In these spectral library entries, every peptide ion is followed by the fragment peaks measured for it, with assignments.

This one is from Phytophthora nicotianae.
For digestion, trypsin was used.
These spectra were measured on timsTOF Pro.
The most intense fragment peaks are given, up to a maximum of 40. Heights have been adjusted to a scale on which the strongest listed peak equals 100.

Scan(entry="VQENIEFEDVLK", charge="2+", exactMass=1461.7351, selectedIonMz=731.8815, peakList=[(228.1360, 5, "b(2)"), (357.1780, 11, "b(3)"), (359.2680, 3, "y(3)"), (440.2270, 4, "y(7)^2+"), (471.2220, 7, "b(4)"), (474.2940, 5, "y(4)"), (539.2880, 4), (557.3050, 4), (567.2890, 6), (603.3390, 14, "y(5)"), (667.3150, 3), (673.8380, 7, "y(11)-NH3^2+"), (696.3310, 4, "b(6)-NH3"), (714.3610, 8), (722.8700, 3, "precursor-H2O^2+"), (750.4050, 32, "y(6)"), (861.4350, 5, "y(7)-H2O"), (879.4490, 52, "y(7)"), (992.5290, 17, "y(8)"), (1053.5811, 3), (1089.5490, 3, "y(9)-NH3"), (1104.4910, 4, "b(9)"), (1106.5800, 28, "y(9)"), (1167.6100, 19), (1168.6300, 12), (1171.6260, 4), (1199.5120, 3), (1218.4890, 3), (1218.6180, 3), (1235.6210, 70, "y(10)"), (1253.7371, 4), (1328.6379, 6), (1345.6740, 22, "y(11)-H2O"), (1346.6500, 7, "y(11)-NH3"), (1363.6890, 33, "y(11)"), (1374.6500, 3), (1429.6980, 3), (1445.7240, 33), (1462.7469, 100, "precursor"), (1465.7810, 7)])
Estimated confidence: near certain, 99%